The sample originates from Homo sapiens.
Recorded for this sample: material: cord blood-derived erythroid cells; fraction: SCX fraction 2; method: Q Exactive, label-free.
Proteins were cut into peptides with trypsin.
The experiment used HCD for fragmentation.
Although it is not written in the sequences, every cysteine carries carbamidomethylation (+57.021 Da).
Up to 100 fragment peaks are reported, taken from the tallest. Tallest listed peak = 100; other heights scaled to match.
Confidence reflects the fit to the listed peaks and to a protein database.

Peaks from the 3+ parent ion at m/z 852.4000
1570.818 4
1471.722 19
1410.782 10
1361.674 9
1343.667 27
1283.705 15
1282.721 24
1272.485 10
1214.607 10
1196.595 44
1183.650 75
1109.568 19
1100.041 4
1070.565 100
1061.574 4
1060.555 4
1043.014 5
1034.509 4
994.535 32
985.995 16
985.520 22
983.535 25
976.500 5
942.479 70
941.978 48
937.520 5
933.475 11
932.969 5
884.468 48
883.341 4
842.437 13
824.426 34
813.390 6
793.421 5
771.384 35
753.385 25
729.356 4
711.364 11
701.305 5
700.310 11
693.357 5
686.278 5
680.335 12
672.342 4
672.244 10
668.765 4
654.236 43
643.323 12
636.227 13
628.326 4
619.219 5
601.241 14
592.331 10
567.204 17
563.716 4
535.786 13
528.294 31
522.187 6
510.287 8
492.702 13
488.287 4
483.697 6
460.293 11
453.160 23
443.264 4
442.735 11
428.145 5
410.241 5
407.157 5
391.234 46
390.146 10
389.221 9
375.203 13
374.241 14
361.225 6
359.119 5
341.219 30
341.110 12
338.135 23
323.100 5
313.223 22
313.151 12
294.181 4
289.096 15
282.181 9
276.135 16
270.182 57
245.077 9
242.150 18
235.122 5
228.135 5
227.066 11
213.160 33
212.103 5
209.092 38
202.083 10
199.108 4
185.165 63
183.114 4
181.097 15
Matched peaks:
1070.565: y9
1183.650: y10
942.479: y16(2+) isotope
185.165: int. VI-CO
884.468: y7
941.978: y16(2+)
391.234: y3
654.236: b6-H2O
209.092: b2-H2O
771.384: y6
213.160: int. VI
528.294: y4
341.219: int. QVI
983.535: y8
1282.721: y11
453.160: b4-H2O
338.135: b3-H2O
242.150: int. IQ
567.204: b5-H2O
289.096: int. CQ
601.241: int. PNTCQ
535.786: y9(2+)
313.151: int. PNT
341.110: int. EDN-H2O
643.323: y5
442.735: y7(2+)
700.310: int. PNTCQV
227.066: int. ED-H2O
933.475: y16-NH3(2+)
592.331: y10(2+)
1410.782: y12
1272.485: b11
672.244: b6
202.083: int. NS
390.146: int. TCQ
245.077: int. ED
510.287: y4-H2O
976.500: y17-H2O(2+)
228.135: int. QV
359.119: int. EDN
212.103: int. PN
235.122: int. HP
932.969: y16-H2O(2+)
1100.041: y19(2+)
199.108: a2
1570.818: y13
883.341: b8
294.181: y2
Suggested sequence: EPEDNSPNTCQVISVIQDHPFK picked at isotope +1
Confidence: highly likely
Other possibilities: EPEDNSPN(deam)TCQVISVIQDHPFK (less likely)
Chemical formula: C109H168N30O39S; Theoretical neutral mass: 2553.1806 Da; Share of listed intensity explained: 63%; Backbone bonds with an ion: 15 of 21; From protein: Hemogen (HEMGN, Q9BXL5); Taxon: Homo sapiens; Order not fixed by the main ion series: E1-E3, D4-S6, P7-N8, F21-K22